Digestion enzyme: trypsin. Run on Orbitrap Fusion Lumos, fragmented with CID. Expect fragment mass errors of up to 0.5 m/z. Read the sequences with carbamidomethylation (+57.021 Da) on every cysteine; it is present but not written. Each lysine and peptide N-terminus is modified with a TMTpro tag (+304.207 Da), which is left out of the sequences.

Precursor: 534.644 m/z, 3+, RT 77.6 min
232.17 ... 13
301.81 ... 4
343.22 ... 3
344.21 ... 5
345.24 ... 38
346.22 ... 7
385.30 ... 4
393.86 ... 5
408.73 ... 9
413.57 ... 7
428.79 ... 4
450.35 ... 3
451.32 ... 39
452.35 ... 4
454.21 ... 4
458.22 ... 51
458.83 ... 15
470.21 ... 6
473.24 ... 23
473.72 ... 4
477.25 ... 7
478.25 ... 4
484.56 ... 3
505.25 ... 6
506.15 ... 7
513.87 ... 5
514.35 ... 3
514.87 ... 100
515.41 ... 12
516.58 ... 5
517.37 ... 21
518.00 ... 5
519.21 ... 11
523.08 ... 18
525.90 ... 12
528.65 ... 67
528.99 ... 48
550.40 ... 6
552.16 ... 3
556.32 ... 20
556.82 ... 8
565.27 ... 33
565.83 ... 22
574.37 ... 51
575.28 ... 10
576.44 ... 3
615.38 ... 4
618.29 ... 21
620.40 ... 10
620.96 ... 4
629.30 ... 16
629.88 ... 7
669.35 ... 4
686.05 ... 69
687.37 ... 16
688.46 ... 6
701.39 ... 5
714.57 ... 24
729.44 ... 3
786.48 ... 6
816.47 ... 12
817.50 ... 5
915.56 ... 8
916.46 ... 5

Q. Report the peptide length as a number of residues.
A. Peptide length = 12 residues.

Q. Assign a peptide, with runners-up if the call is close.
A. EAPVDVLTQIGR (prob. 99%)

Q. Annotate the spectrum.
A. y2 +GR = 232.17; y3 +I = 345.24; y4 +Q = 473.24; y5 +T = 574.37; y6 +L = 687.37; y6++ = 344.21; y7 +V = 786.48; y7++ = 393.86; y8++ +D = 451.32; b2 +EA = 505.25; b4 +PV = 701.39; b5 +D = 816.47; b5++ = 408.73; b6 +V = 915.56; b6++ = 458.22; b7++ +L = 514.87; b8++ +T = 565.27; b9++ +Q = 629.30; b10++ +I = 686.05; b11++ +G = 714.57; b9-H2O++ = 620.40; a2 = 477.25; y5-H2O or b8-H2O++ = 556.32; precursor-H2O+++ = 528.65; y5 isotope = 575.28; y6 isotope = 688.46; b5 isotope = 817.50; b6 isotope = 916.46